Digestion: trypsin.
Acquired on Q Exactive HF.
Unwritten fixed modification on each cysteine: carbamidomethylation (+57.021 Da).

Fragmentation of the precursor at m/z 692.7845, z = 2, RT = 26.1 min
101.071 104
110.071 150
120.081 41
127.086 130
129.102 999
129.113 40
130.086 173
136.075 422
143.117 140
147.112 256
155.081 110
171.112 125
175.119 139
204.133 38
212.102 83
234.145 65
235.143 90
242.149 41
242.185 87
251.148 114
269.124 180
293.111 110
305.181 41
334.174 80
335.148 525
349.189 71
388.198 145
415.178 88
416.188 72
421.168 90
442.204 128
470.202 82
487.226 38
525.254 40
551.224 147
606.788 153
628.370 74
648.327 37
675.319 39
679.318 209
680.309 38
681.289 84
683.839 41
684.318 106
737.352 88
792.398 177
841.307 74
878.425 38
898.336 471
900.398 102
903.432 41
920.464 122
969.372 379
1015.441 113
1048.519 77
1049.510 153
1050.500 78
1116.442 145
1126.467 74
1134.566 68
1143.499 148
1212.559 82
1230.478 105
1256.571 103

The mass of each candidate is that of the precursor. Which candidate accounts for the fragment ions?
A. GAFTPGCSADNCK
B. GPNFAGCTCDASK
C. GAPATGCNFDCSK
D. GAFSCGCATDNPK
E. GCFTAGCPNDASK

B, that is, GPNFAGCTCDASK.

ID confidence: 0.99
Explained peaks: immonium F = 120.08, a2 = 127.09, y1-18 = 129.10, y1-17 = 130.09, y1 = 147.11, b2 = 155.08, y2 = 234.15, b3 = 269.12, y3 = 305.18, a4 = 388.20, b4 = 416.19, y7^2 = 421.17, b5-17 = 470.20, b5 = 487.23, y6 = 681.29, y7 = 841.31, y8 = 898.34, y9 = 969.37, y10 = 1116.44, y11 = 1230.48
Probable co-eluting peptide: AVYEQLKTDCR (2+), giving b2 = 171.11, y1 = 175.12, b3 = 334.17, y2 = 335.15, y4 = 551.22, y5 = 679.32, y6 = 792.40, y7 = 920.46, y9 = 1212.56